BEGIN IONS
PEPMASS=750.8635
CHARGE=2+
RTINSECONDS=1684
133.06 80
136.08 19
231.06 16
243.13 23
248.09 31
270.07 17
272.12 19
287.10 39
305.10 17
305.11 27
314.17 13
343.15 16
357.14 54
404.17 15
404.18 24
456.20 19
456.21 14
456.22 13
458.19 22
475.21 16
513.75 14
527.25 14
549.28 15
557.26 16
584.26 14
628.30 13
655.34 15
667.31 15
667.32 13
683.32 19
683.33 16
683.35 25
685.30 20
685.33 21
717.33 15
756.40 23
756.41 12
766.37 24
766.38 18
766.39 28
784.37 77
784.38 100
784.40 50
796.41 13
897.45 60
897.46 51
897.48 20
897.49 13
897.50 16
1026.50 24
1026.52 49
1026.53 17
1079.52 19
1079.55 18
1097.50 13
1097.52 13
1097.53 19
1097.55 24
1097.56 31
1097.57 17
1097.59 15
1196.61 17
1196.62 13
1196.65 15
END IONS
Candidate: TPGSDVAGVIEAVGDN (99%)
Error: +1.4 ppm | Explained intensity: 39% | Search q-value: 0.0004 | From protein: Quinone oxidoreductase (CRYZ, Q08257) | Measured neutral mass: 1499.712 Da
Fragment assignments: 248.09 y2, 305.11 y3, 404.18 y4, 475.21 y5, 717.33 y7, 343.15 b4, 458.19 b5, 557.26 b6, 628.30 b7, 685.30 b8, 784.38 b9, 897.46 b10, 1026.52 b11, 1097.55 b12, 1196.62 b13, 231.06 y2-NH3, 287.10 y3-H2O, 667.31 b8-H2O, 766.38 b9-H2O, 1079.55 b12-H2O, 357.14 int PGSD

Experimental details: The sample originates from Homo sapiens. Conditions of this sample: run type: fraction series; strain: IHW09090; material: HLA-homozygous B lymphoblastoid cells; medium: RPMI with 15% fetal bovine serum and sodium pyruvate; extract: HLA-DQ-bound peptides (SPVL3 antibody affinity eluate); fraction: RP-HPLC fraction 23. Undigested sample; no protease applied. Spectrometer: TripleTOF 5600.